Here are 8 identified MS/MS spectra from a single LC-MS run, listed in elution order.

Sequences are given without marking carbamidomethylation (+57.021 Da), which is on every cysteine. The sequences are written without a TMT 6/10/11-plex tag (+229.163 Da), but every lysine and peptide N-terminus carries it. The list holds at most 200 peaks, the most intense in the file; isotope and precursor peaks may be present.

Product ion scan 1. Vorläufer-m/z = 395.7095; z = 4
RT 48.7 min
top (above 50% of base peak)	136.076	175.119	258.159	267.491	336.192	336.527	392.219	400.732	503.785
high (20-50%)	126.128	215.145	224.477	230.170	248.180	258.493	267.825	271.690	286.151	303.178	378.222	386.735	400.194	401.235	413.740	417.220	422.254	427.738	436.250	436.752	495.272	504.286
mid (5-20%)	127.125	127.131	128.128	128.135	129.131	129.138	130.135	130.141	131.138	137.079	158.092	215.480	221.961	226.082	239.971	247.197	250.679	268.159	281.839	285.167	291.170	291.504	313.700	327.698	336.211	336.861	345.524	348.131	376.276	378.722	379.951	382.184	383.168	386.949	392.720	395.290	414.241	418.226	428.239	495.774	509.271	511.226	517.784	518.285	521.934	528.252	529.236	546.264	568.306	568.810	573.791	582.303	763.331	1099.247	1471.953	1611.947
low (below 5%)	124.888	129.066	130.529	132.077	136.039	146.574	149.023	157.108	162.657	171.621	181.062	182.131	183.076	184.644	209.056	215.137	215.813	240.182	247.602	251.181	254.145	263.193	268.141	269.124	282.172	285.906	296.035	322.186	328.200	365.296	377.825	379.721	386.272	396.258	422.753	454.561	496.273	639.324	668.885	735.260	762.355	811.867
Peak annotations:
- y1, 175.119
- y2, 303.178
- y3, 417.220
- y4, 546.264
- b1, 386.272
- b2^2, 271.690
- b3^2, 336.211
- b3^3, 224.477
- b4^2, 400.732
- b4^3, 267.491
- b5^2, 436.250
- b5^3, 291.170
- b6^2, 517.784
- b6^3, 345.524
- b7^2, 582.303
- b8^2, 639.324
- y1-H2O, 157.108
- y1-NH3, 158.092
- y2-H2O, 285.167
- y2-NH3, 286.151
- y3-NH3, 400.194
- y4-H2O, 528.252
- y4-NH3, 529.236
- y6-H2O, 762.355
- y6-NH3, 763.331
- b3-NH3^2, 327.698
- b4-NH3^2, 392.219
- b5-NH3^2, 427.738
- b6-NH3^2, 509.271
- b7-NH3^2, 573.791
- Y immonium, 136.076
- whole tag, 230.170
- tag reporter, 126.128
- tag reporter, 127.125
- tag reporter, 127.131
- tag reporter, 128.128
- tag reporter, 128.135
- tag reporter, 129.131
- tag reporter, 129.138
- tag reporter, 130.135
- tag reporter, 130.141
- tag reporter, 131.138
- Y immonium 13C, 137.079
- b4^3 13C, 267.825
- b4^3 13C2, 268.159
- b3-NH3^2 13C, 328.200
- b4-NH3^2 13C, 392.720
- b4^2 13C, 401.235
- y3 13C, 418.226
- b5-NH3^2 13C, 428.239
- b5^2 13C, 436.752
- b6^2 13C, 518.285
Sequence: RREEAYENQR - very high, 99%
Bond coverage: 9 of 9
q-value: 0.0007
Measured neutral mass: 1578.809 Da
Stretches of unproven order: none

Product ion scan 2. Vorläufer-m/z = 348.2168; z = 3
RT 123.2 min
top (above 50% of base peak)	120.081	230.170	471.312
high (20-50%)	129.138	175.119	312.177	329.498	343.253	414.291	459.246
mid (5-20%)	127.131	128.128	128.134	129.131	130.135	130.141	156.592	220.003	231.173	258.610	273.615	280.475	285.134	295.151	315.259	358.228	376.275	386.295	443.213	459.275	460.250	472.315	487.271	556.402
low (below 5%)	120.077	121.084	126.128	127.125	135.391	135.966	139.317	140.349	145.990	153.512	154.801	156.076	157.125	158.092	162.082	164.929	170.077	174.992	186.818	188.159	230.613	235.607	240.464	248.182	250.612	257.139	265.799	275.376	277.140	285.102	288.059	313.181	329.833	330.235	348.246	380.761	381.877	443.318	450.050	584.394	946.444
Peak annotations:
- y1, 175.119
- y2, 312.177
- y2^2, 156.592
- y3, 459.246
- b1, 343.253
- b2, 414.291
- b3, 471.312
- b4, 584.394
- y1-NH3, 158.092
- y2-NH3, 295.151
- a1, 315.259
- a2, 386.295
- a3, 443.318
- a4, 556.402
- internal FH-CO, 257.139
- internal FH, 285.134
- F immonium, 120.081
- whole tag, 230.170
- tag reporter, 126.128
- tag reporter, 127.125
- tag reporter, 127.131
- tag reporter, 128.128
- tag reporter, 128.134
- tag reporter, 129.131
- tag reporter, 129.138
- tag reporter, 130.135
- tag reporter, 130.141
- F immonium 13C, 121.084
- whole tag 13C, 231.173
- y2 13C, 313.181
- y3 13C, 460.250
- b3 13C, 472.315
Sequence: LAGLFHR - very high, 98%
Bond coverage: 6 of 6
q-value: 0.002
Measured neutral mass: 1041.629 Da
Stretches of unproven order: none

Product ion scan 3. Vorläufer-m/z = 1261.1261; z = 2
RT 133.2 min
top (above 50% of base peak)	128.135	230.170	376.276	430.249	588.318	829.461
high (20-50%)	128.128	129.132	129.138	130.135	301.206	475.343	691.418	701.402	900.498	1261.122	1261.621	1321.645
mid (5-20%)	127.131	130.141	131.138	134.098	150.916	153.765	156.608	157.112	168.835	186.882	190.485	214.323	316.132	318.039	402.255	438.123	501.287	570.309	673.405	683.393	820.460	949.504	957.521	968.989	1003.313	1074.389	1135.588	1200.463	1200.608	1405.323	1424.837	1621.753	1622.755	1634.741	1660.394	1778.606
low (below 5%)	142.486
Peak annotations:
- y1, 376.276
- y2, 475.343
- y4, 691.418
- y5, 820.460
- y6, 949.504
- y7, 1135.588
- y9, 1321.645
- y13, 1621.753
- b1, 301.206
- b2, 430.249
- b3, 501.287
- b4, 588.318
- b5, 701.402
- b6, 829.461
- b7, 900.498
- b8, 957.521
- b11, 1200.608
- y4-H2O, 673.405
- b4-H2O, 570.309
- b5-H2O, 683.393
- a2, 402.255
- parent^2, 1261.122
- whole tag, 230.170
- tag reporter, 127.131
- tag reporter, 128.128
- tag reporter, 128.135
- tag reporter, 129.132
- tag reporter, 129.138
- tag reporter, 130.135
- tag reporter, 130.141
- tag reporter, 131.138
- parent^2 13C, 1261.621
- y13 13C, 1622.755
Sequence: AEASIQAGAGDGEWEESEVK - very high, 99%
Bond coverage: 15 of 19
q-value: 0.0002
Measured neutral mass: 2520.238 Da
Stretches of unproven order: A9-D11, G12-E13, S17-E18

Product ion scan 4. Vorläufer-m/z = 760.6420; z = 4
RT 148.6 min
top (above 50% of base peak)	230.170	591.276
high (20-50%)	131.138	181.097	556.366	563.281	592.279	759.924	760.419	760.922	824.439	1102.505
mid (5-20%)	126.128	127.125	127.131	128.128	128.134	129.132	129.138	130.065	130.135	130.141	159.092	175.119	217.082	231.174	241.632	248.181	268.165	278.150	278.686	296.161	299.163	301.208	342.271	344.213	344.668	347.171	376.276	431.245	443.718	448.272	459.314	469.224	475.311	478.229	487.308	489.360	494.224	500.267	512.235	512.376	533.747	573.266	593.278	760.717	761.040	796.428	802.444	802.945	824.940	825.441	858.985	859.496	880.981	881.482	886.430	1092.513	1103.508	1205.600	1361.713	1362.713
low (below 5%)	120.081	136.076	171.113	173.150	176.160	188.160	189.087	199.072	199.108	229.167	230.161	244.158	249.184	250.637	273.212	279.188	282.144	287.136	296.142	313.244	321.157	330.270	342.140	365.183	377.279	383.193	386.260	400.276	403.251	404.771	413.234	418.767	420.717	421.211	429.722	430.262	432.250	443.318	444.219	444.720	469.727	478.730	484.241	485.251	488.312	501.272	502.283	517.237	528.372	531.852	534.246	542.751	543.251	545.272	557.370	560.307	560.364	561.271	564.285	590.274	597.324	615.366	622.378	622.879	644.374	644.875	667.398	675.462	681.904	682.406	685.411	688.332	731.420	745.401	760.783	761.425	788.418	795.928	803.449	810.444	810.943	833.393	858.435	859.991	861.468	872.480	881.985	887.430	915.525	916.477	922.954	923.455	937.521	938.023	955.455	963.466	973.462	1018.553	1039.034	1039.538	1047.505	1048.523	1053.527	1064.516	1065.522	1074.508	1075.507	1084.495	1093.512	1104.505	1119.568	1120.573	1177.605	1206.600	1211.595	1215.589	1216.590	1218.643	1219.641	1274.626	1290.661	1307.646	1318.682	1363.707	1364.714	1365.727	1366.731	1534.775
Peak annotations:
- y1, 376.276
- b1, 344.213
- b2, 431.245
- b3, 591.276
- b4, 688.332
- b6, 886.430
- b7, 973.462
- b8, 1102.505
- b9, 1215.589
- b15^2, 922.954
- y2-CH4SO, 459.314
- y3-CH4SO, 556.366
- y4-CH4SO, 685.411
- y6-CH4SO, 1018.553
- y17-NH3^2, 1119.568
- b2-H2O, 413.234
- b3-H2O, 573.266
- b7-H2O, 955.455
- b8-H2O, 1084.495
- a2, 403.251
- a3, 563.281
- a6, 858.435
- a8, 1074.508
- internal PPT-H2O, 278.150
- internal PPT, 296.161
- internal PPTS, 383.193
- internal PPTSE, 512.235
- F immonium, 120.081
- W immonium, 159.092
- whole tag, 230.170
- tag reporter, 126.128
- tag reporter, 127.125
- tag reporter, 127.131
- tag reporter, 128.128
- tag reporter, 128.134
- tag reporter, 129.132
- tag reporter, 129.138
- tag reporter, 130.135
- tag reporter, 130.141
- tag reporter, 131.138
- whole tag 13C, 231.174
- y1 13C, 377.279
- b2 13C, 432.250
- y3-CH4SO 13C, 557.370
- a3 13C, 564.285
- b3 13C, 592.279
- b3 13C2, 593.278
- b6 13C, 887.430
- b15^2 13C, 923.455
- a8 13C, 1075.507
- b8 13C, 1103.508
- b8 13C2, 1104.505
- b9 13C, 1216.590
Sequence: NSCPPTSELLGTSDRLFWEPM[Oxidation]K - high, 90%
Bond coverage: 10 of 21
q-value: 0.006
Measured neutral mass: 3038.539 Da
Stretches of unproven order: P5-T6, L10-R15, L16-M21

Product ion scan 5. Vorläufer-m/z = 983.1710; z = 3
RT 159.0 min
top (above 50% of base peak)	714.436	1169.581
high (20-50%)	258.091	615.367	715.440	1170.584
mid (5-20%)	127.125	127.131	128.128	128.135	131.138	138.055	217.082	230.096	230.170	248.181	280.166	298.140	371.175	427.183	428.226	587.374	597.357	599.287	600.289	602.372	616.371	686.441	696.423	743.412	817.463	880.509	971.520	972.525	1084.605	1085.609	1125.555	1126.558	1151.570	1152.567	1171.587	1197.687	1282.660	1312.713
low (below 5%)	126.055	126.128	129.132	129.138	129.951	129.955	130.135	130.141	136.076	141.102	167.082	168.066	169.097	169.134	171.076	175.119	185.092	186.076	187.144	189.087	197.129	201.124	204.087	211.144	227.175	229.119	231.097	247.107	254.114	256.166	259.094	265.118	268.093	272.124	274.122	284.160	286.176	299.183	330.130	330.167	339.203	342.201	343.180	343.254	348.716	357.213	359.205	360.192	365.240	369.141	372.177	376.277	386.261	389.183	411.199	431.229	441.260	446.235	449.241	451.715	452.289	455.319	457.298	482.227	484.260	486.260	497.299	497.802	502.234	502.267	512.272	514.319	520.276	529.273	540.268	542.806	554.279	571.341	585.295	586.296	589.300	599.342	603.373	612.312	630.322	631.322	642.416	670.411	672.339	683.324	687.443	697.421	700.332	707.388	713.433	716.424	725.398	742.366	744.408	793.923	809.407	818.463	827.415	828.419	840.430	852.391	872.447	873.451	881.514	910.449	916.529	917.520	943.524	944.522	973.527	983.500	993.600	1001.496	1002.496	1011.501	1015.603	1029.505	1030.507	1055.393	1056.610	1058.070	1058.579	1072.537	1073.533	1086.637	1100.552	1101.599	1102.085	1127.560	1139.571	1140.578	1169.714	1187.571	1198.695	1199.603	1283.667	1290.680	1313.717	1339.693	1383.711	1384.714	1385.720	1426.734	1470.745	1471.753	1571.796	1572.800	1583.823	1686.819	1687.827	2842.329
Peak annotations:
- y1, 175.119
- y3, 359.205
- y4, 446.235
- b1, 343.254
- b2, 457.298
- b3, 514.319
- b4, 615.367
- b5, 714.436
- b7, 971.520
- b8, 1084.605
- b9, 1197.687
- b10, 1312.713
- y4-H2O, 428.226
- y5-CH4SO, 529.273
- y6-CH4SO, 630.322
- y8-CH4SO, 872.447
- y9-CH4SO, 1001.496
- y11-CH4SO, 1169.581
- y12-CH4SO, 1282.660
- y13-CH4SO, 1383.711
- y14-CH4SO, 1470.745
- y15-CH4SO, 1571.796
- y16-CH4SO, 1686.819
- b4-H2O, 597.357
- b5-H2O, 696.423
- b13-H2O, 1583.823
- a4, 587.374
- a5, 686.441
- a7, 943.524
- a8, 1056.610
- internal SPS-H2O, 254.114
- internal SPS, 272.124
- internal PAE, 298.140
- internal AEE, 330.130
- internal LDT, 330.167
- internal LLD, 342.201
- internal PCL, 371.175
- internal EEL, 372.177
- internal PAEE, 427.183
- internal PCLL, 484.260
- internal CLLD, 502.234
- internal PAEEL, 540.268
- internal PCLLD, 599.287
- internal PCLLDT, 700.332
- whole tag, 230.170
- tag reporter, 126.128
- tag reporter, 127.125
- tag reporter, 127.131
- tag reporter, 128.128
- tag reporter, 128.135
- tag reporter, 129.132
- tag reporter, 129.138
- tag reporter, 130.135
- tag reporter, 130.141
- tag reporter, 131.138
- internal PCLLD 13C, 600.289
- b4 13C, 616.371
- y6-CH4SO 13C, 631.322
- a5 13C, 687.443
- b5-H2O 13C, 697.421
- b5 13C, 715.440
- y8-CH4SO 13C, 873.451
- a7 13C, 944.522
- b7 13C, 972.525
- b7 13C2, 973.527
- y9-CH4SO 13C, 1002.496
- b8 13C, 1085.609
- y11-CH4SO 13C, 1170.584
- y11-CH4SO 13C2, 1171.587
- b9 13C, 1198.695
- y12-CH4SO 13C, 1283.667
- b10 13C, 1313.717
- y13-CH4SO 13C, 1384.714
- y13-CH4SO 13C2, 1385.720
- y14-CH4SO 13C, 1471.753
- y16-CH4SO 13C, 1687.827
Sequence: LNGTVPCLLDTSTIPAEELTM[Oxidation]SPSR - very high, 99%
Bond coverage: 12 of 24
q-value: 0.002
Measured neutral mass: 2946.491 Da
Stretches of unproven order: P6-C7, T11-M21, P23-S24

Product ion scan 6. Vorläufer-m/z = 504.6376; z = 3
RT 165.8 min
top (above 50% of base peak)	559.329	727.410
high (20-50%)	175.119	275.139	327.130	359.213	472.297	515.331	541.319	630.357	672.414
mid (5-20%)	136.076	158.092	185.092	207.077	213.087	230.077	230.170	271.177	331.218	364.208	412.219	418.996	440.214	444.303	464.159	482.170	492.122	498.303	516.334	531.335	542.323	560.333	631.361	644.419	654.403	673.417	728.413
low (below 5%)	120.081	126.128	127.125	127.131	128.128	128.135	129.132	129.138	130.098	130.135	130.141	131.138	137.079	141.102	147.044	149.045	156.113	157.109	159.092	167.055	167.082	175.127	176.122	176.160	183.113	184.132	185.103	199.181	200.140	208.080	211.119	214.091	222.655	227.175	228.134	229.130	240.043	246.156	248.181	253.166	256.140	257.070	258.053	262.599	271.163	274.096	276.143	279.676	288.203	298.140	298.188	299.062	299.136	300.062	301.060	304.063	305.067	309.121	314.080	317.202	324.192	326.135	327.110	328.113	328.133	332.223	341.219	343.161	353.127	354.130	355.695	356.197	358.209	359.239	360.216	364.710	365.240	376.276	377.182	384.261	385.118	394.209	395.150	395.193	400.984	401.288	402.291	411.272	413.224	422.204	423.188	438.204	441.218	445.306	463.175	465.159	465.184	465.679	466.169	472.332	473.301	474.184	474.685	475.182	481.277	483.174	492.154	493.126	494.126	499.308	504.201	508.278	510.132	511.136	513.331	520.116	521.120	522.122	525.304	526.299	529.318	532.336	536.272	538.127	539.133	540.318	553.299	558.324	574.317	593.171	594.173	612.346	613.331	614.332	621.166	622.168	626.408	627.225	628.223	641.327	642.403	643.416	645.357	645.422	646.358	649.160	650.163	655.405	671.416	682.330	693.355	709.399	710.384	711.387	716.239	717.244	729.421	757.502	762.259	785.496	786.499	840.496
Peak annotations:
- y1, 175.119
- y2, 288.203
- y3, 401.288
- y4, 515.331
- y5, 630.357
- y6, 727.410
- y6^2, 364.208
- y7, 840.496
- b1, 359.213
- b2, 472.297
- b3, 559.329
- b4, 672.414
- b5, 785.496
- y1-H2O, 157.109
- y1-NH3, 158.092
- y2-NH3, 271.177
- y3-NH3, 384.261
- y4-NH3, 498.303
- y5-H2O, 612.346
- y5-NH3, 613.331
- y6-H2O, 709.399
- y6-NH3, 710.384
- y6-NH3^2, 355.695
- b3-H2O, 541.319
- b4-H2O, 654.403
- a1, 331.218
- a2, 444.303
- a3, 531.335
- a4, 644.419
- a5, 757.502
- internal PD-CO, 185.092
- internal LL-CO, 199.181
- internal NL-CO, 200.140
- internal PD, 213.087
- internal LL, 227.175
- internal NL, 228.134
- internal DN, 230.077
- internal PDN, 327.130
- internal NLL, 341.219
- internal DNL, 343.161
- internal LPDN, 440.214
- internal PDNLL, 553.299
- whole tag, 230.170
- tag reporter, 126.128
- tag reporter, 127.125
- tag reporter, 127.131
- tag reporter, 128.128
- tag reporter, 128.135
- tag reporter, 129.132
- tag reporter, 129.138
- tag reporter, 130.135
- tag reporter, 130.141
- tag reporter, 131.138
- y1 13C, 176.122
- internal PD 13C, 214.091
- internal PDN 13C, 328.133
- a1 13C, 332.223
- y6-NH3^2 13C, 356.197
- b1 13C, 360.216
- y6^2 13C, 364.710
- y3 13C, 402.291
- internal LPDN 13C, 441.218
- a2 13C, 445.306
- b2 13C, 473.301
- y4-NH3 13C, 499.308
- y4 13C, 516.334
- a3 13C, 532.336
- b3-H2O 13C, 542.323
- b3 13C, 560.333
- y5-NH3 13C, 614.332
- y5 13C, 631.361
- a4 13C, 645.422
- b4-H2O 13C, 655.405
- b4 13C, 673.417
- y6-NH3 13C, 711.387
- y6 13C, 728.413
- y6 13C2, 729.421
- b5 13C, 786.499
Sequence: EISLLPDNLLR - very high, 99%
Bond coverage: 10 of 10
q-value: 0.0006
Measured neutral mass: 1510.891 Da
Stretches of unproven order: none

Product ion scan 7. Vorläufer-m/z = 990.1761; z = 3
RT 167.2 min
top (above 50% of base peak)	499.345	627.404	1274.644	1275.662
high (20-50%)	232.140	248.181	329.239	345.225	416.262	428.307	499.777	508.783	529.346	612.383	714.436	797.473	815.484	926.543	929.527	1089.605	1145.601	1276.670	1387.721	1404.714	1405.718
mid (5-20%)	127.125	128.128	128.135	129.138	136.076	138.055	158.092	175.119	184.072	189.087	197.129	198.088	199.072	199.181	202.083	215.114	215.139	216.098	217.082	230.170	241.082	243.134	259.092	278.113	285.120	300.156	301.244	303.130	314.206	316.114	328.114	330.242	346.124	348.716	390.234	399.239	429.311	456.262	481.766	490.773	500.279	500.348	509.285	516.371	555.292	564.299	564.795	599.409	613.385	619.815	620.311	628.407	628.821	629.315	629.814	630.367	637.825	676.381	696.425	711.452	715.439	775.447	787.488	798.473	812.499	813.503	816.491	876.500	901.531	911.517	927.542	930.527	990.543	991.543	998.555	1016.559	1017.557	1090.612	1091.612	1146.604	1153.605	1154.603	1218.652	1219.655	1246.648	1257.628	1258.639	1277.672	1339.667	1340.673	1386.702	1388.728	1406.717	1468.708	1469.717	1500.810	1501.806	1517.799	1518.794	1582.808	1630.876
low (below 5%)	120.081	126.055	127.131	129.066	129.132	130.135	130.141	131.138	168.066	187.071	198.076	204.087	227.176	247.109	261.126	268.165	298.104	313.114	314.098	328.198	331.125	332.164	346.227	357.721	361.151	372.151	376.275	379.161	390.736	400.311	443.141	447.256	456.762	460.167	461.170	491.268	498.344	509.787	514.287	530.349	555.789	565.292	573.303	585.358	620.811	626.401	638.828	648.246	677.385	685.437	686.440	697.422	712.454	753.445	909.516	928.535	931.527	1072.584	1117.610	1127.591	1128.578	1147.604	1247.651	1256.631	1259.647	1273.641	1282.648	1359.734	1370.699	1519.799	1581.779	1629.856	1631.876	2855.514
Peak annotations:
- y1, 175.119
- y2, 232.140
- y3, 345.225
- y4, 416.262
- y5, 529.346
- y6, 676.381
- y7, 775.447
- y8, 876.500
- y10, 1153.605
- y11, 1282.648
- y12, 1339.667
- y13, 1468.708
- b1, 329.239
- b2, 428.307
- b3, 499.345
- b4, 627.404
- b5, 714.436
- b6, 815.484
- b7, 929.527
- b8, 1016.559
- b9, 1145.601
- b10, 1274.644
- b11, 1387.721
- b12, 1500.810
- b13, 1629.856
- y1-NH3, 158.092
- y2-NH3, 215.114
- y3-NH3, 328.198
- y4-NH3, 399.239
- y6-CH4SO, 612.383
- y7-CH4SO, 711.452
- y8-CH4SO, 812.499
- y9-CH4SO, 926.543
- y10-CH4SO, 1089.605
- y11-CH4SO, 1218.652
- y12-CH4SO, 1275.662
- y13-CH4SO, 1404.714
- y14-CH4SO, 1517.799
- y15-CH4SO, 1630.876
- b5-H2O, 696.425
- b6-H2O, 797.473
- b7-H2O, 911.517
- b8-H2O, 998.555
- b9-H2O, 1127.591
- b9-NH3, 1128.578
- b10-H2O, 1256.631
- b10-NH3, 1257.628
- b11-NH3, 1370.699
- a1, 301.244
- a2, 400.311
- a4, 599.409
- a5, 686.440
- a6, 787.488
- a7, 901.531
- a9, 1117.610
- a10, 1246.648
- a11, 1359.734
- internal NS-H2O, 184.072
- internal EG, 187.071
- internal ST, 189.087
- internal QS-H2O, 198.088
- internal SE-H2O, 199.072
- internal II-CO, 199.181
- internal NS, 202.083
- internal EI-CO, 215.139
- internal QS, 216.098
- internal SE, 217.082
- internal II, 227.176
- internal EE-H2O, 241.082
- internal EI, 243.134
- internal VM[Oxidation], 247.109
- internal EE, 259.092
- internal M[Oxidation]L, 261.126
- internal YN, 278.113
- internal STN-H2O, 285.120
- internal EGE-H2O, 298.104
- internal IEG, 300.156
- internal STN, 303.130
- internal NSE-H2O, 313.114
- internal EGE, 316.114
- internal SEE-H2O, 328.114
- internal NSE, 331.125
- internal M[Oxidation]LA, 332.164
- internal SEE, 346.124
- internal YNT-H2O, 361.151
- internal YNT, 379.161
- internal NSEE, 460.167
- Y immonium, 136.076
- whole tag, 230.170
- tag reporter, 127.125
- tag reporter, 127.131
- tag reporter, 128.128
- tag reporter, 128.135
- tag reporter, 129.132
- tag reporter, 129.138
- tag reporter, 130.135
- tag reporter, 130.141
- tag reporter, 131.138
- b1 13C, 330.242
- y3 13C, 346.227
- b2 13C, 429.311
- internal NSEE 13C, 461.170
- b3 13C, 500.348
- y5 13C, 530.349
- y6-CH4SO 13C, 613.385
- b4 13C, 628.407
- y6 13C, 677.385
- b5-H2O 13C, 697.422
- y7-CH4SO 13C, 712.454
- b5 13C, 715.439
- b6-H2O 13C, 798.473
- y8-CH4SO 13C, 813.503
- b6 13C, 816.491
- y9-CH4SO 13C, 927.542
- b7 13C, 930.527
- b7 13C2, 931.527
- b8 13C, 1017.557
- y10-CH4SO 13C, 1090.612
- y10-CH4SO 13C2, 1091.612
- b9 13C, 1146.604
- b9 13C2, 1147.604
- y10 13C, 1154.603
- y11-CH4SO 13C, 1219.655
- a10 13C, 1247.651
- b10-NH3 13C, 1258.639
- b10-NH3 13C2, 1259.647
- y12-CH4SO 13C, 1276.670
- y12-CH4SO 13C2, 1277.672
- y12 13C, 1340.673
- b11 13C, 1388.728
- y13-CH4SO 13C, 1405.718
- y13-CH4SO 13C2, 1406.717
- y13 13C, 1469.717
- b12 13C, 1501.806
- y14-CH4SO 13C, 1518.794
- y14-CH4SO 13C2, 1519.799
- y15-CH4SO 13C, 1631.876
Sequence: VVAQSTNSEEIIEGEYNTVM[Oxidation]LAIGR - very high, 99%
Bond coverage: 23 of 24
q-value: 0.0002
Measured neutral mass: 2967.506 Da
Stretches of unproven order: Y16-N17

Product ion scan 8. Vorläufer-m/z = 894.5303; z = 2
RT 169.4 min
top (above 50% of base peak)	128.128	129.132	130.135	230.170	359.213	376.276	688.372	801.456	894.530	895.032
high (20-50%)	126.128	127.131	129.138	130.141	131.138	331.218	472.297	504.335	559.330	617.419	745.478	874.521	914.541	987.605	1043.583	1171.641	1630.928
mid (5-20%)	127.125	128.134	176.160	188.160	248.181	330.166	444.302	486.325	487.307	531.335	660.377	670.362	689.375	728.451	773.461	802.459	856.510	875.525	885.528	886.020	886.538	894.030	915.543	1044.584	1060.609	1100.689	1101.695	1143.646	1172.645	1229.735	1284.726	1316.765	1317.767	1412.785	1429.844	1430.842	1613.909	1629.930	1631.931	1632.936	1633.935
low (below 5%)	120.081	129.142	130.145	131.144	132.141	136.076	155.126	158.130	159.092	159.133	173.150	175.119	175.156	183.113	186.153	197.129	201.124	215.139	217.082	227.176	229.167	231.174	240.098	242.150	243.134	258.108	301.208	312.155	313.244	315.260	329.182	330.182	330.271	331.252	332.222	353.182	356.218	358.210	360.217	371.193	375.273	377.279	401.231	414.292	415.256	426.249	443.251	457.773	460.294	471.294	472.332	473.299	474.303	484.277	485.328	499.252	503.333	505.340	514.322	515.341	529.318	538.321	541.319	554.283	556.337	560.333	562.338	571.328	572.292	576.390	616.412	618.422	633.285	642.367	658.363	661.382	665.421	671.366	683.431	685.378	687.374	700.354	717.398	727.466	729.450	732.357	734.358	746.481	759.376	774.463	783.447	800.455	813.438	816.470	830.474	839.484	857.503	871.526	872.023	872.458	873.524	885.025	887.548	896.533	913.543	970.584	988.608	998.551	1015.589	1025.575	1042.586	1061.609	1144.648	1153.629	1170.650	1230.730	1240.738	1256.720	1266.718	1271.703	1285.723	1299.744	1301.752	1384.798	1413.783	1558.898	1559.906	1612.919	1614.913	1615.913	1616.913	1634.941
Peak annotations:
- y1, 376.276
- y2, 504.335
- y3, 617.419
- y4, 745.478
- y5, 874.521
- y6, 987.605
- y7, 1100.689
- y8, 1229.735
- y9, 1316.765
- y10, 1429.844
- b1, 359.213
- b2, 472.297
- b3, 559.330
- b4, 688.372
- b5, 801.456
- b6, 914.541
- b7, 1043.583
- b8, 1171.641
- b9, 1284.726
- b10, 1412.785
- y2-H2O, 486.325
- y2-NH3, 487.307
- y4-H2O, 727.466
- y4-NH3, 728.451
- y5-H2O, 856.510
- y6-NH3, 970.584
- y9-NH3, 1299.744
- b3-H2O, 541.319
- b4-H2O, 670.362
- b5-H2O, 783.447
- b6-H2O, 896.533
- b7-H2O, 1025.575
- b8-H2O, 1153.629
- b9-H2O, 1266.718
- a1, 331.218
- a2, 444.302
- a3, 531.335
- a4, 660.377
- a5, 773.461
- a7, 1015.589
- a8, 1143.646
- a10, 1384.798
- parent-H2O^2, 885.528
- parent-NH3^2, 886.020
- parent^2, 894.530
- internal LS-H2O, 183.113
- internal LS, 201.124
- internal EL-CO, 215.139
- internal SE, 217.082
- internal LI, 227.176
- internal EQ-H2O, 240.098
- internal QL, 242.150
- internal EL, 243.134
- internal EQ, 258.108
- internal LSE-H2O, 312.155
- internal LSE, 330.166
- internal IEQ-H2O, 353.182
- internal ELI, 356.218
- internal IEQ, 371.193
- internal LSEL, 443.251
- internal LIEQ, 484.277
- internal EQLQ, 499.252
- whole tag, 230.170
- tag reporter, 126.128
- tag reporter, 127.125
- tag reporter, 127.131
- tag reporter, 128.128
- tag reporter, 128.134
- tag reporter, 129.132
- tag reporter, 129.138
- tag reporter, 129.142
- tag reporter, 130.135
- tag reporter, 130.141
- tag reporter, 130.145
- tag reporter, 131.138
- tag reporter, 131.144
- tag reporter 13C, 132.141
- whole tag 13C, 231.174
- a1 13C, 332.222
- b1 13C, 360.217
- y1 13C, 377.279
- b2 13C, 473.299
- b2 13C2, 474.303
- y2 13C, 505.340
- b3 13C, 560.333
- y3 13C, 618.422
- a4 13C, 661.382
- b4-H2O 13C, 671.366
- b4 13C, 689.375
- y4-NH3 13C, 729.450
- y4 13C, 746.481
- a5 13C, 774.463
- b5 13C, 802.459
- y5 13C, 875.525
- parent^2 13C, 895.032
- b6 13C, 915.543
- y6 13C, 988.608
- b7 13C, 1044.584
- y7 13C, 1101.695
- a8 13C, 1144.648
- b8 13C, 1172.645
- y8 13C, 1230.730
- b9 13C, 1285.723
- y9 13C, 1317.767
- b10 13C, 1413.783
- y10 13C, 1430.842
Sequence: ELSELIEQLQK - very high, 99%
Bond coverage: 10 of 10
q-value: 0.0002
Measured neutral mass: 1787.046 Da
Stretches of unproven order: none

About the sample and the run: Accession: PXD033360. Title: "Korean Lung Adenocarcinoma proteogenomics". Organism of origin: Homo sapiens. Sample details: material: lung tissue; clinical group: never-smoker lung adenocarcinoma without EGFR or ALK alteration; extract: tryptic peptides, high-pH reversed-phase fraction, global proteome; fraction: 3. The digestion used trypsin. Spectra from Q Exactive, fragmentation method HCD.